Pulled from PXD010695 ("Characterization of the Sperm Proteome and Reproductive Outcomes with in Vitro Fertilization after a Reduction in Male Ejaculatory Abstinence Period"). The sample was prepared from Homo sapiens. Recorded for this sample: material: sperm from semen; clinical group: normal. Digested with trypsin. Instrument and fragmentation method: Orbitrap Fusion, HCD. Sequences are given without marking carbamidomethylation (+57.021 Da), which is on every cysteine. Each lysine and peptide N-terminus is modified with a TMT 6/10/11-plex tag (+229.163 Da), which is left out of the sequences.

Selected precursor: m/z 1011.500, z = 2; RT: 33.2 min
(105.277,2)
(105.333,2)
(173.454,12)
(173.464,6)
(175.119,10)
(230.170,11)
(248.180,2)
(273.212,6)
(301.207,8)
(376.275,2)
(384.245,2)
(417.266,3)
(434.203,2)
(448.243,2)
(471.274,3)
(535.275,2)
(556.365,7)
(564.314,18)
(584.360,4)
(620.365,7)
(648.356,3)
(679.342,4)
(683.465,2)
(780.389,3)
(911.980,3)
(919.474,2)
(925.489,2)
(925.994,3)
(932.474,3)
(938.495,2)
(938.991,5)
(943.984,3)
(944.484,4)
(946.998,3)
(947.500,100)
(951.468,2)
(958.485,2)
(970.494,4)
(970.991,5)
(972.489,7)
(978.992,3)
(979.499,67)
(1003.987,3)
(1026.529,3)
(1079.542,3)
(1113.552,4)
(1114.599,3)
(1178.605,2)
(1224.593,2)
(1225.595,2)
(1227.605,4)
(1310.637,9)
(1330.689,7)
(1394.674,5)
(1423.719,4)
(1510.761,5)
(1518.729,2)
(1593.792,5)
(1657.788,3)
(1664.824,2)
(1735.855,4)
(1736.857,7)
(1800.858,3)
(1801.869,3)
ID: AM[+15.9949]SIM[+15.9949]NSFVTDIFER [99%]
Modifications: oxidation on M2 and oxidation on M5
Monoisotopic mass: 2020.9801 Da
Intensity explained: 47%
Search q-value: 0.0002
Precursor neutral mass: 2020.985 Da
Peaks accounted for:
175.119  y1
230.170  cleaved tag
273.212  a1
301.207  b1
384.245  b2-64
434.203  y3-17
448.243  b2
471.274  b3-64
535.275  b3
564.314  y4
584.360  b4-64
620.365  a4
648.356  b4
679.342  y5
780.389  y6
932.474  b7-64
979.499  prec-64^2
1026.529  y8
1079.542  b8-64
1113.552  y9
1178.605  b9-64
1224.593  b9-18
1225.595  b9-18 isotope
1227.605  y10
1310.637  y11-64
1394.674  b11-64
1423.719  y12-64
1510.761  y13-64
1657.788  y14-64